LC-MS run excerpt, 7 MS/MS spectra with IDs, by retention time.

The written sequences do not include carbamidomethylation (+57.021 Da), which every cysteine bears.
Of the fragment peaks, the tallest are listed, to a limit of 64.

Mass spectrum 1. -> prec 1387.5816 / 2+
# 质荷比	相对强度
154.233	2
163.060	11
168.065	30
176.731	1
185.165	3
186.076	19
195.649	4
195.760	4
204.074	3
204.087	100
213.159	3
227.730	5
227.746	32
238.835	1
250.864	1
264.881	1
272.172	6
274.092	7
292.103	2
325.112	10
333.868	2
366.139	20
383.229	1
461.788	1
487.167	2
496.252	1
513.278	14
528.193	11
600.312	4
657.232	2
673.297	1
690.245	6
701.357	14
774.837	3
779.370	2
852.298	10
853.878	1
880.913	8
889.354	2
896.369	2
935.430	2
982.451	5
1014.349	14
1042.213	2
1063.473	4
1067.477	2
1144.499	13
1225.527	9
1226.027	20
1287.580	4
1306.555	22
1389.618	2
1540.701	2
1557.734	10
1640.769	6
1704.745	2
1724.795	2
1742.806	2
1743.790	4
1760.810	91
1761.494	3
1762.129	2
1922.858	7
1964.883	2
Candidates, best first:
1) VICTGPNDTSPGSPR plus an N-glycan near 1216 Da; its composition is open [0.90]
Fragment annotation:
* 272.172 = y2
* 513.278 = y5
* 600.312 = y6
* 701.357 = y7
* 673.297 = y13++
* 213.159 = b2
* 496.252 = y5-NH3
* 1067.477 = y11-NH3
* 185.165 = a2
* 168.065 = oxonium HexNAc-2H2O
* 186.076 = oxonium HexNAc-H2O
* 204.087 = oxonium HexNAc
* 366.139 = oxonium HexHexNAc
* 528.193 = oxonium Hex2HexNAc
* 779.370 = Y0++
* 880.913 = Y1++
* 982.451 = Y2++
* 1063.473 = Y3++
* 1144.499 = Y4++
* 1225.527 = Y5++
* 1557.734 = Y0
* 1760.810 = Y1
* 1226.027 = Y5++ isotope

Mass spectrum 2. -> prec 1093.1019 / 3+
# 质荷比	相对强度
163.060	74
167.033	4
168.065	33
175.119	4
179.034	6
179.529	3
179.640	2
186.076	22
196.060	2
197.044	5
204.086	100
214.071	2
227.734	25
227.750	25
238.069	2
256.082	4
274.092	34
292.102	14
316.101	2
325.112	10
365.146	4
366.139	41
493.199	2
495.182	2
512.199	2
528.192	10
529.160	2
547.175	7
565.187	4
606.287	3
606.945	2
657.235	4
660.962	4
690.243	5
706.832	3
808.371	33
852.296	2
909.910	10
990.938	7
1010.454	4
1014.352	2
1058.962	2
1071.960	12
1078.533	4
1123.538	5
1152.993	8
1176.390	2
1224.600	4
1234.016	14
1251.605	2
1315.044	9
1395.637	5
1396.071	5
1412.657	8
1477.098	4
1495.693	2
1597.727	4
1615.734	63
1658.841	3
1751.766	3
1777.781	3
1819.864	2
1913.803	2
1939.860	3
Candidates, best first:
1) NSYQLCSNGTLR plus an N-glycan near 1865 Da; its composition is open [0.90]
Fragment annotation:
* 175.119 = y1
* 365.146 = b3
* 493.199 = b4
* 606.287 = b5
* 168.065 = oxonium HexNAc-2H2O
* 186.076 = oxonium HexNAc-H2O
* 204.086 = oxonium HexNAc
* 366.139 = oxonium HexHexNAc
* 528.192 = oxonium Hex2HexNAc
* 606.945 = Y2+++
* 660.962 = Y3+++
* 706.832 = Y0++
* 808.371 = Y1++
* 909.910 = Y2++
* 990.938 = Y3++
* 1071.960 = Y4++
* 1152.993 = Y5++
* 1412.657 = Y0
* 1615.734 = Y1

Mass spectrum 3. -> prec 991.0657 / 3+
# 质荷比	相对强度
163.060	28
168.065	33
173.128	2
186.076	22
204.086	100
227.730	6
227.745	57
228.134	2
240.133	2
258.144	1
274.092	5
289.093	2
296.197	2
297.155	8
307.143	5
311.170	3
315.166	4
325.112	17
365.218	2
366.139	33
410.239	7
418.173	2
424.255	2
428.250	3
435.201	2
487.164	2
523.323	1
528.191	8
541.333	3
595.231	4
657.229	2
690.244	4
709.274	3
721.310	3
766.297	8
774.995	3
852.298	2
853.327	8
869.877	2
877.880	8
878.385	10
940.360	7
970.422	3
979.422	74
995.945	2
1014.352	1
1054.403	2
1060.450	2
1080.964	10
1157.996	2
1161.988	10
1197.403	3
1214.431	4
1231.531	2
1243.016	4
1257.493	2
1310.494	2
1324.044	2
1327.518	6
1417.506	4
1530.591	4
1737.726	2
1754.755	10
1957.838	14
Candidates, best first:
1) GAVSILCNSSGNCQCK carrying about 1216 Da of N-glycan of unsettled composition [0.90]
Fragment annotation:
* 307.143 = y2
* 435.201 = y3
* 595.231 = y4
* 709.274 = y5
* 766.297 = y6
* 853.327 = y7
* 940.360 = y8
* 1054.403 = y9
* 1214.431 = y10
* 1327.518 = y11
* 228.134 = b3
* 315.166 = b4
* 428.250 = b5
* 541.333 = b6
* 418.173 = y3-NH3
* 1197.403 = y10-NH3
* 1310.494 = y11-NH3
* 297.155 = b4-H2O
* 410.239 = b5-H2O
* 523.323 = b6-H2O
* 168.065 = oxonium HexNAc-2H2O
* 186.076 = oxonium HexNAc-H2O
* 204.086 = oxonium HexNAc
* 366.139 = oxonium HexHexNAc
* 528.191 = oxonium Hex2HexNAc
* 774.995 = Y3+++
* 877.880 = Y0++
* 979.422 = Y1++
* 1080.964 = Y2++
* 1161.988 = Y3++
* 1243.016 = Y4++
* 1324.044 = Y5++
* 1754.755 = Y0
* 1957.838 = Y1
* 240.133 = internal-AVS-H2O
* 258.144 = internal-AVS
* 878.385 = Y0++ isotope

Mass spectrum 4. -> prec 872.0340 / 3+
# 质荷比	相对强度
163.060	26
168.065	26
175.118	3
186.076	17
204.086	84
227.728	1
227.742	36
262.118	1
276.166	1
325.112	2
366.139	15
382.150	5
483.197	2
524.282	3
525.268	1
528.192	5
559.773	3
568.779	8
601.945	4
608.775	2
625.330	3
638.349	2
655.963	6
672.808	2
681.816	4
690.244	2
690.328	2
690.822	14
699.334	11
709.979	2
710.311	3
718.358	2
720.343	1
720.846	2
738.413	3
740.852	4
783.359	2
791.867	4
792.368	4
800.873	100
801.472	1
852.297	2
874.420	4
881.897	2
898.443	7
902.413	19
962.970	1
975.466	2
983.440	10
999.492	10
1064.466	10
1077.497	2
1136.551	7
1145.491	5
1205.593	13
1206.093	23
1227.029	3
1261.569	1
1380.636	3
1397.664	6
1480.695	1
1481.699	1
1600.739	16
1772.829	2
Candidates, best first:
1) FN[Glycan:HexNAc2Hex5]HTCLTFTTR [0.90]
Precursor mass error: +0.6 ppm
Backbone bonds with an ion: 8 of 10
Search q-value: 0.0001
Fragment annotation:
* 175.118 = y1
* 276.166 = y2
* 524.282 = y4
* 625.330 = y5
* 738.413 = y6
* 898.443 = y7
* 999.492 = y8
* 1136.551 = y9
* 568.779 = y9++
* 262.118 = b2
* 559.773 = y9-H2O++
* 382.150 = b3-NH3
* 483.197 = b4-NH3
* 168.065 = oxonium HexNAc-2H2O
* 186.076 = oxonium HexNAc-H2O
* 204.086 = oxonium HexNAc
* 366.139 = oxonium HexHexNAc
* 528.192 = oxonium Hex2HexNAc
* 601.945 = Y2+++
* 655.963 = Y3+++
* 699.334 = Y0++
* 709.979 = Y4+++
* 800.873 = Y1++
* 902.413 = Y2++
* 983.440 = Y3++
* 1064.466 = Y4++
* 1145.491 = Y5++
* 1397.664 = Y0
* 1600.739 = Y1
* 710.311 = Y4+++ isotope

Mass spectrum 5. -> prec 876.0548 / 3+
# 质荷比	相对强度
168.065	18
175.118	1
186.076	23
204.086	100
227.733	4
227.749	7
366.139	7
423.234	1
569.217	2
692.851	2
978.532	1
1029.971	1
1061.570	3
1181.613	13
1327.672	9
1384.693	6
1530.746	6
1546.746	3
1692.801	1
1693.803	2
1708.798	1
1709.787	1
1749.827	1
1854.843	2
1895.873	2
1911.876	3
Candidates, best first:
1) NN[Glycan:HexNAc5Hex3Fuc1]ITIFTR [0.90]
Precursor mass error: -0.0 ppm
Backbone bonds with an ion: 2 of 7
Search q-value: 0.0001
Fragment annotation:
* 175.118 = y1
* 423.234 = y3
* 168.065 = oxonium HexNAc-2H2O
* 186.076 = oxonium HexNAc-H2O
* 204.086 = oxonium HexNAc
* 366.139 = oxonium HexHexNAc
* 692.851 = Y2++
* 978.532 = Y0
* 1181.613 = Y1
* 1327.672 = Y1+Fuc
* 1384.693 = Y2
* 1530.746 = Y2+Fuc
* 1546.746 = Y3
* 1708.798 = Y4
* 1709.787 = Y4 isotope

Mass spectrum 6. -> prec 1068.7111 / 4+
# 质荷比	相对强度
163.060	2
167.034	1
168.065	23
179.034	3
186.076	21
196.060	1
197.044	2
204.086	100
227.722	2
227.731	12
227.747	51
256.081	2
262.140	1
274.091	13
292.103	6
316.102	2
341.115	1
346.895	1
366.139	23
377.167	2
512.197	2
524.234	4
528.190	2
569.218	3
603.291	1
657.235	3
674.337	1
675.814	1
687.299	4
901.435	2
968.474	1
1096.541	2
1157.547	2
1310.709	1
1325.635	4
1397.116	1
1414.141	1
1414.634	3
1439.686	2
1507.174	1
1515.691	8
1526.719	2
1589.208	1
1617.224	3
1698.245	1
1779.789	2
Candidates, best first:
1) VDQNDNTSLQWSNPAQQTLYFDDK with an N-glycan of about 1445 Da, composition not settled [0.90]
Fragment annotation:
* 262.140 = y2
* 377.167 = y3
* 524.234 = y4
* 687.299 = y5
* 901.435 = y7
* 1157.547 = y9
* 1325.635 = y11
* 1439.686 = y12
* 1526.719 = y13
* 968.474 = y16-H2O++
* 168.065 = oxonium HexNAc-2H2O
* 186.076 = oxonium HexNAc-H2O
* 204.086 = oxonium HexNAc
* 366.139 = oxonium HexHexNAc
* 512.197 = oxonium HexHexNAcFuc
* 528.190 = oxonium Hex2HexNAc
* 1414.141 = Y0++
* 1515.691 = Y1++
* 1617.224 = Y2++
* 1698.245 = Y3++
* 1414.634 = Y0++ isotope

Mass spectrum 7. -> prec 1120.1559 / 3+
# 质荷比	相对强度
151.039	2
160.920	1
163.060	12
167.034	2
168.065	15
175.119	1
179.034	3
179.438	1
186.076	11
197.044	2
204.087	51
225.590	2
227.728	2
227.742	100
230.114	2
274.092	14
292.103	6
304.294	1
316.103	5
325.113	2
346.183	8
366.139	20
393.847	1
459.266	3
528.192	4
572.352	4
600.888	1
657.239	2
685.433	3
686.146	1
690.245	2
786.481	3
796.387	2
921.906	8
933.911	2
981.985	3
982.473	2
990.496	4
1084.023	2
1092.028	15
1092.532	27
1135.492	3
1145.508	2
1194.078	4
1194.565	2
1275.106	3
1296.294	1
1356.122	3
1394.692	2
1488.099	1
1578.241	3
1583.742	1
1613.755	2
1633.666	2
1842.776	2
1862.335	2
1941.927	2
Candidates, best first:
1) LQNSQCYNWTLLLGNR with an N-glycan of about 1378 Da, composition not settled [0.90]
Fragment annotation:
* 175.119 = y1
* 346.183 = y3
* 459.266 = y4
* 572.352 = y5
* 685.433 = y6
* 786.481 = y7
* 168.065 = oxonium HexNAc-2H2O
* 186.076 = oxonium HexNAc-H2O
* 204.087 = oxonium HexNAc
* 366.139 = oxonium HexHexNAc
* 528.192 = oxonium Hex2HexNAc
* 990.496 = Y0++
* 1092.028 = Y1++
* 1092.532 = Y1++ isotope

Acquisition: Protein cleavage by trypsin. Acquired with HCD fragmentation.